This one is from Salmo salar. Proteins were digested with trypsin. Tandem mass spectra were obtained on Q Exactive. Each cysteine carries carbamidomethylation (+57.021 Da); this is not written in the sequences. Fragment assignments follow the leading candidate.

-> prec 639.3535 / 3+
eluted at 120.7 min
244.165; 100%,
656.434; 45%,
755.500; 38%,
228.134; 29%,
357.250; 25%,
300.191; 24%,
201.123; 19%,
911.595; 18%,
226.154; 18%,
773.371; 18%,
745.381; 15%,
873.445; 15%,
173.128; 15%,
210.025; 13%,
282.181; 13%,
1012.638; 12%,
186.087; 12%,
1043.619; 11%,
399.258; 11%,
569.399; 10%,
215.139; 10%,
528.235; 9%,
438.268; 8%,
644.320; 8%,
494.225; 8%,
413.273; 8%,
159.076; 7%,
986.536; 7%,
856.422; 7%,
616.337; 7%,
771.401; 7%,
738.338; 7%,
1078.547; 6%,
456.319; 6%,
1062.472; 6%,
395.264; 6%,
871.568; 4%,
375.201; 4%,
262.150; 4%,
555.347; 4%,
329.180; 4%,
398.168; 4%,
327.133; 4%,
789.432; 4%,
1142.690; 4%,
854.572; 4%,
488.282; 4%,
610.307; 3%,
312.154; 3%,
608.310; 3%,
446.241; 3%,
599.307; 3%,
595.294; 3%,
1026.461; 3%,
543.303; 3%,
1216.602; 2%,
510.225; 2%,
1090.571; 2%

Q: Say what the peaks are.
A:
* 244.165 = y2 +PK
* 357.250 = y3 +L
* 456.319 = y4 +V
* 569.399 = y5 +I
* 656.434 = y6 +S
* 755.500 = y7 +V
* 854.572 = y8 +V
* 911.595 = y9 +G
* 1012.638 = y10 +T
* 228.134 = b2 +VQ
* 329.180 = b3 +T
* 644.320 = b6 +SID
* 773.371 = b7 +E
* 1062.472 = b10 +MTG
* 226.154 = y2-H2O
* 312.154 = b3-NH3
* 159.076 = int. TG
* 173.128 = int. SI-CO
* 201.123 = int. SI
* 282.181 = int. VSI-H2O
* 300.191 = int. VSI
* 399.258 = int. VVSI
* 413.273 = int. SIVL

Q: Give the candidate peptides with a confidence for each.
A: VQTSIDEMTGVVSIVLPK, 99%

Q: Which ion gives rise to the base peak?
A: mz=244.165; ion=y2; description=the last 2 residues (PK), charge 1+

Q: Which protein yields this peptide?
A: LOW QUALITY PROTEIN: complement factor I (cfi, A0ABM3EF61), residues 193 to 210.

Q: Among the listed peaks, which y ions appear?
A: y2, y3, y4, y5, y6, y7, y8, y9 and y10.

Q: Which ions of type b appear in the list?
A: b2, b3, b6, b7 and b10.